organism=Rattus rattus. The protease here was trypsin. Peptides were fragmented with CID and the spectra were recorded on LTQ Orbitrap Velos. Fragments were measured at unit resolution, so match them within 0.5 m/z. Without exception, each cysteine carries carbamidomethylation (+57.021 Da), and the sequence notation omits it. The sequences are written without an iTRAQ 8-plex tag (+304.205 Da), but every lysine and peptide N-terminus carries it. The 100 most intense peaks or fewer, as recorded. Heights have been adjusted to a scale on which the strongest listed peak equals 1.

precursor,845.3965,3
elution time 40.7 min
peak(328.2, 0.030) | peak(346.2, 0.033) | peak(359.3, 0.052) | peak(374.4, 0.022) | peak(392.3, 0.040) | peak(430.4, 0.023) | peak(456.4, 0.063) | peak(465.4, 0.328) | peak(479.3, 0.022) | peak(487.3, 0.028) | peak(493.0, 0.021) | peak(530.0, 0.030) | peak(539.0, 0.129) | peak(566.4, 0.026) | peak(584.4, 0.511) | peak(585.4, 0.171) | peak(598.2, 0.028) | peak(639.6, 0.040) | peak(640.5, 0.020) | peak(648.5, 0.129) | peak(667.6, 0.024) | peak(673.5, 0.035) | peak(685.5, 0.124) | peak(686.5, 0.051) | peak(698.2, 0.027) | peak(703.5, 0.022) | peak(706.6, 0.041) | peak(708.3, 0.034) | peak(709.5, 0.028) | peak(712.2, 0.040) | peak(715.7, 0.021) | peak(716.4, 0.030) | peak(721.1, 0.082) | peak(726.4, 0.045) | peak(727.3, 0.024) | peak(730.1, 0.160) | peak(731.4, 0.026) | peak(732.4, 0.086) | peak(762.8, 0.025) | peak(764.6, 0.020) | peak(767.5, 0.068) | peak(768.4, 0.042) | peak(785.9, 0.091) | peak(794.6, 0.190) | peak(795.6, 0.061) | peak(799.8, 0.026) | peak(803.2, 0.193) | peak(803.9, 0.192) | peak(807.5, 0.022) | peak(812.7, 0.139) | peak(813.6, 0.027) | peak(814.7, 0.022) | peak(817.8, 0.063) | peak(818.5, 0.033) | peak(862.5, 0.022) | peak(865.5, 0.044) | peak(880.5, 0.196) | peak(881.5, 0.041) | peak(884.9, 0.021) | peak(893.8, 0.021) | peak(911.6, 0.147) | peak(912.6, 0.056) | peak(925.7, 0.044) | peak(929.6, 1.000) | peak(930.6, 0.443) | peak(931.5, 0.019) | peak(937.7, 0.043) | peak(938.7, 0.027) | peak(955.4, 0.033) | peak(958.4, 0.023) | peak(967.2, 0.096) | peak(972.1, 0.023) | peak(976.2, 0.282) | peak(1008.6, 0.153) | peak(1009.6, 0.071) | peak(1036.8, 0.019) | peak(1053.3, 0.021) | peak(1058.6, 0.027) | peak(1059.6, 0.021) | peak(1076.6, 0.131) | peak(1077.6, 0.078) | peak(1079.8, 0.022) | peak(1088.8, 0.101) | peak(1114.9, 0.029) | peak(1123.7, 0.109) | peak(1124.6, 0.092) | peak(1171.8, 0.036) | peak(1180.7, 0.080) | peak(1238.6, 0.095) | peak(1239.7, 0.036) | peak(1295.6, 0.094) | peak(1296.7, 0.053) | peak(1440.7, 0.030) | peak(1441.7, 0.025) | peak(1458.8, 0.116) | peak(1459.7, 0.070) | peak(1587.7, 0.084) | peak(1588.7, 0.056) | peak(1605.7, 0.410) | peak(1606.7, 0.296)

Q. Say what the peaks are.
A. 359.3 -> y3; 430.4 -> y4; 487.3 -> y5; 584.4 -> y6; 685.5 -> y7; 929.6 -> y9; 465.4 -> y9++; 1076.6 -> y10; 539.0 -> y10++; 706.6 -> y13++; 392.3 -> b1; 479.3 -> b2; 767.5 -> b5; 880.5 -> b6; 937.7 -> b7; 1008.6 -> b8; 1123.7 -> b9; 1238.6 -> b10; 1295.6 -> b11; 648.5 -> b11++; 1458.8 -> b12; 730.1 -> b12++; 1605.7 -> b13; 803.2 -> b13++; 1088.8 -> b19++; 1180.7 -> b21++; 911.6 -> y9-H2O; 1058.6 -> y10-H2O; 862.5 -> b6-H2O; 1440.7 -> b12-H2O; 721.1 -> b12-H2O++; 1587.7 -> b13-H2O; 794.6 -> b13-H2O++; 967.2 -> b16-H2O++; 976.2 -> b16++ or y19-H2O++; 585.4 -> y6 13C; 686.5 -> y7 13C; 768.4 -> b5 13C; 881.5 -> b6 13C; 930.6 -> y9 13C; 938.7 -> b7 13C; 1009.6 -> b8 13C; 1077.6 -> y10 13C; 1124.6 -> b9 13C; 1459.7 -> b12 13C; 1606.7 -> b13 13C

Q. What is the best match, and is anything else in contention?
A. {"SSSSNLGADDGYM[Oxidation]PM[Oxidation]TPGAALR": "very high, 99%"}

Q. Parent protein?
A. Insulin receptor substrate 2 (Irs2, F1MAL5, Rattus norvegicus), residues 639 to 660 (shared; other genes: 1).

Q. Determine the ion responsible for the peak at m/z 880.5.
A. The signal at m/z 880.5 is annotated b6: the first 6 residues (SSSSNL), charge 1+.

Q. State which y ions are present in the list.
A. y3, y4, y5, y6, y7, y9, y10 and y13.